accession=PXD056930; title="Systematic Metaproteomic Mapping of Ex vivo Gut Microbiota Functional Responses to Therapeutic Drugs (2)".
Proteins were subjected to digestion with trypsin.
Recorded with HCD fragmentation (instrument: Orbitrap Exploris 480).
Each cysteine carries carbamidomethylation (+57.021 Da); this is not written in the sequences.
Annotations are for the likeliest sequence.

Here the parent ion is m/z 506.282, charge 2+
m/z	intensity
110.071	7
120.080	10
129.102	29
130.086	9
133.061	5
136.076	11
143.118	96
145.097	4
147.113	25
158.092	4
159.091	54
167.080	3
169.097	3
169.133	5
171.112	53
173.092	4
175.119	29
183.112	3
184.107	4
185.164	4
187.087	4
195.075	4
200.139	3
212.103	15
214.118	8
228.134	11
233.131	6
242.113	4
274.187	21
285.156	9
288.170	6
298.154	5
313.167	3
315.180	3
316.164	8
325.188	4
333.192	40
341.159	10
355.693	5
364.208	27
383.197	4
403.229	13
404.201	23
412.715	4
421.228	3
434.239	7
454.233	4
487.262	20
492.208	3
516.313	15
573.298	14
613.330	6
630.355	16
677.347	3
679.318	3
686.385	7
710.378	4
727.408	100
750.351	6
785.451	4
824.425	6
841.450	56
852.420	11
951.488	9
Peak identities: 175.119 y_1 +R, 274.187 y_2 +V, 403.229 y_3 +E, 516.313 y_4 +I, 630.355 y_5 +N, 727.408 y_6 +P, 364.208 y_6++, 841.450 y_7 +N, 421.228 y_7++, 171.112 b_2 +AV, 285.156 b_3 +N, 158.092 y_1-NH3, 613.330 y_5-NH3, 710.378 y_6-NH3, 355.693 y_6-NH3++, 824.425 y_7-NH3, 412.715 y_7-NH3++, 143.118 a_2, 184.107 internal NP-CO, 200.139 internal NI-CO, 212.103 internal NP, 214.118 internal VN, 228.134 internal NI, 325.188 internal PNI
Peptide candidates:
* AVNPNIEVR [0.99]
Molecular formula: C43H74N14O14
Monoisotopic mass: 1010.5509 Da
Matched intensity: 57%
Backbone bonds with an ion: 7 of 8
Measured neutral mass: 1010.549 Da
Order taken from the database: A1-V2